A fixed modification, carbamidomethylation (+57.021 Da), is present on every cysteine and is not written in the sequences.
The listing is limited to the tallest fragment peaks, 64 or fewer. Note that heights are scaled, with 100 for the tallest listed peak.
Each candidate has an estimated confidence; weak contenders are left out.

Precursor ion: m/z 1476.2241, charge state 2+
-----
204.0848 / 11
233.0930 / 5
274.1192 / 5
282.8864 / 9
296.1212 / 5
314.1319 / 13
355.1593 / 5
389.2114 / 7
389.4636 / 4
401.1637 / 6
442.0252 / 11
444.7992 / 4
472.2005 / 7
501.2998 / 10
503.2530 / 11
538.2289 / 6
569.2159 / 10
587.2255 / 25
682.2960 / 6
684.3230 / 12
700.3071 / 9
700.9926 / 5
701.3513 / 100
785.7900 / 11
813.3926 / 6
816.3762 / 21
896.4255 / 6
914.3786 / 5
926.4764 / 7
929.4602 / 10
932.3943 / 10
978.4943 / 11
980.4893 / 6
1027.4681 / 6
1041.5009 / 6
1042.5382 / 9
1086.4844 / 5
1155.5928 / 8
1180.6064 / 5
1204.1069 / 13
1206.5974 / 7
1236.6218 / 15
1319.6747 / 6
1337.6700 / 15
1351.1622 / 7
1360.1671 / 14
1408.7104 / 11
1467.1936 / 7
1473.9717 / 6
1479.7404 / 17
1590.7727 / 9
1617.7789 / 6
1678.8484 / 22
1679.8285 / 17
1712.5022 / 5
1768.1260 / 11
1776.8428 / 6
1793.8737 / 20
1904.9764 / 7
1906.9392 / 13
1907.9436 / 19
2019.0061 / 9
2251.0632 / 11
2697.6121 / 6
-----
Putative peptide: TMPTDSADLLLDAQAATGHIIDPTNNQK (confident, 99%)
Calculated monoisotopic mass: 2950.4342 Da | Precursor mass error: -0.2 ppm | Bond coverage: 15 of 27 | Protein's organism: Sparus aurata | Measured neutral mass: 2950.434 Da | Residues the ladder does not order: T1-M2, P3-L9, A13-Q14, G18-H19, P23-T24, N26-K28
Fragment assignments:
* 233.0930 = b(2)
* 296.1212 = int. PTD-H2O
* 314.1319 = int. PTD
* 389.2114 = y(3)
* 401.1637 = int. PTDS
* 472.2005 = int. PTDSA
* 503.2530 = y(4)
* 587.2255 = int. PTDSAD
* 684.3230 = y(6)-NH3
* 701.3513 = y(6)
* 816.3762 = y(7)
* 914.3786 = b(9)-H2O
* 929.4602 = y(8)
* 932.3943 = b(9)
* 1027.4681 = b(10)-H2O
* 1042.5382 = y(9)
* 1236.6218 = y(11)
* 1337.6700 = y(12)
* 1351.1622 = y(26)-H2O^2
* 1360.1671 = y(26)^2
* 1408.7104 = y(13)
* 1467.1936 = parent-H2O^2
* 1479.7404 = y(14)
* 1590.7727 = y(15)-NH3
* 1678.8484 = y(16)
* 1776.8428 = y(17)-NH3
* 1793.8737 = y(17)
* 1906.9392 = y(18)
* 1907.9436 = y(18) M+1
* 2251.0632 = b(22)

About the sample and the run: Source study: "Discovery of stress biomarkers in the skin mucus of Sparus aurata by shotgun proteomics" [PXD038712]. Sample: Sparus aurata. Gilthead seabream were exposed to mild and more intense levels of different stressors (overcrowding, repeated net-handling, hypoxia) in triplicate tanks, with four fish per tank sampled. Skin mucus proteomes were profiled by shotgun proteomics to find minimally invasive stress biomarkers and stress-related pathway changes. Recorded for this sample: material: skin mucus; treatment: repeated net-handling. Peptides were generated by digestion with trypsin. Instrument used: Q Exactive.